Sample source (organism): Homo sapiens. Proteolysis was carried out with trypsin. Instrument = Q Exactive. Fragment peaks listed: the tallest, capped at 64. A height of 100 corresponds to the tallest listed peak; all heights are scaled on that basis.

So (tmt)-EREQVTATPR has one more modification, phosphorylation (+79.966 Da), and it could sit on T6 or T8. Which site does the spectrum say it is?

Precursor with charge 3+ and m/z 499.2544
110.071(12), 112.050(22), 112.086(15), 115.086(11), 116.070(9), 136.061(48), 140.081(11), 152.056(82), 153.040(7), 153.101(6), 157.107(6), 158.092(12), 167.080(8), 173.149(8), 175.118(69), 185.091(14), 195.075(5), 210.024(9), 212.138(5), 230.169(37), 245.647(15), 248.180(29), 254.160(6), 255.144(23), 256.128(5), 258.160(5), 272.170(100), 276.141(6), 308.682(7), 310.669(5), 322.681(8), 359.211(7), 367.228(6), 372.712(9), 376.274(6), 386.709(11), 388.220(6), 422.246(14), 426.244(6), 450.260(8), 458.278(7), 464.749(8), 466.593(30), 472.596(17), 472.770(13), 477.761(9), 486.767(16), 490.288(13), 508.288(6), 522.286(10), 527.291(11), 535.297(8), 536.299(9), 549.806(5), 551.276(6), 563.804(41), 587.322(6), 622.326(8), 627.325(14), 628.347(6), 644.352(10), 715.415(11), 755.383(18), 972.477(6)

The site that agrees with b6^2 at 486.767 and b7^2 at 522.286 is T8 and not T6. T8 carries the modification: (tmt)-EREQVTAT(ph)PR.

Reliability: 99%
Assignments: 175.118 -> y1, 272.170 -> y2, 359.211 -> b1, 258.160 -> b2^2, 644.352 -> b3, 322.681 -> b3^2, 386.709 -> b4^2, 486.767 -> b6^2, 522.286 -> b7^2, 157.107 -> y1-H2O, 158.092 -> y1-NH3, 254.160 -> y2-H2O, 255.144 -> y2-NH3, 426.244 -> y4-H3PO4, 527.291 -> y5-H3PO4, 627.325 -> b3-NH3, 755.383 -> b4-NH3, 477.761 -> b6-H2O^2, 563.804 -> b8-H3PO4^2, 466.593 -> p-H3PO4^3, 112.086 -> immonium R-NH3, 230.169 -> cleaved tag